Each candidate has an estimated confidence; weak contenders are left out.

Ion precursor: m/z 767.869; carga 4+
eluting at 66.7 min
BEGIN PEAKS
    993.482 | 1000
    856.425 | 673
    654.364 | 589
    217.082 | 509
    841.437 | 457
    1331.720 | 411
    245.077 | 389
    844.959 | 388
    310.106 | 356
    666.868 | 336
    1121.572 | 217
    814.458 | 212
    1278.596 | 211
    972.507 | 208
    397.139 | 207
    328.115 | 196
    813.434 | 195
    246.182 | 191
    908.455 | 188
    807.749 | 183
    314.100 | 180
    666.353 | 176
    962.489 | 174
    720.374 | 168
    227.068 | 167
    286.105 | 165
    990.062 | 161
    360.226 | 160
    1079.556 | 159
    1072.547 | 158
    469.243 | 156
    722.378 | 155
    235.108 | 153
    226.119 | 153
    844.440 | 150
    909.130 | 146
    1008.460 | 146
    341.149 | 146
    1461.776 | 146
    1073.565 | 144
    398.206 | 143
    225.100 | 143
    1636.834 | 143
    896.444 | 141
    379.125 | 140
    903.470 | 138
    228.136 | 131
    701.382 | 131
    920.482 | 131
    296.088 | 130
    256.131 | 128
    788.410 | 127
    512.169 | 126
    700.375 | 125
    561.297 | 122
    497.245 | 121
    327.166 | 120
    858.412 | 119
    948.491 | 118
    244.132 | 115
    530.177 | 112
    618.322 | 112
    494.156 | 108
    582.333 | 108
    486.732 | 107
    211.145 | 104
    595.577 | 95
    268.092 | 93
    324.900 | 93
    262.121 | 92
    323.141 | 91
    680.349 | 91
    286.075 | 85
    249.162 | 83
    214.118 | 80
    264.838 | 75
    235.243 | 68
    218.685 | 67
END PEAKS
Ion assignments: y2+ +VK (246.182) | y3+ +N (360.226) | y5+ +FF (654.364) | y7+ +SD (856.425) | y8+ +H (993.482) | y8++ (497.245) | y9+ +K (1121.572) | y9++ (561.297) | y11+ +PL (1331.720) | y11++ (666.353) | y14++ +LNE (844.440) | y18++ (1079.556) | y23+++ (908.455) | b2+ +ES (217.082) | y12-NH3++ (722.378) | b3-H2O+ (328.115) | b5-H2O+ (530.177) | int(NEP) (341.149)
Hits:
1. ESEDSTDFNDKILNEPLKHSDFFNVK (90%)
PTMs: none; Calculated monoisotopic mass: 3067.4411 Da; Taxon: Homo sapiens; Measured neutral mass: 3067.447 Da; Order not fixed by the main ion series: E1-S2, D4-F8, N9-I12, L13-E15, P16-L17, S20-D21, V25-K26

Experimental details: The sample material stems from Homo sapiens. Sample details: material: cultured colon cancer cells; method: Q Exactive LC-MS/MS. Digestion: trypsin. Acquired with HCD fragmentation.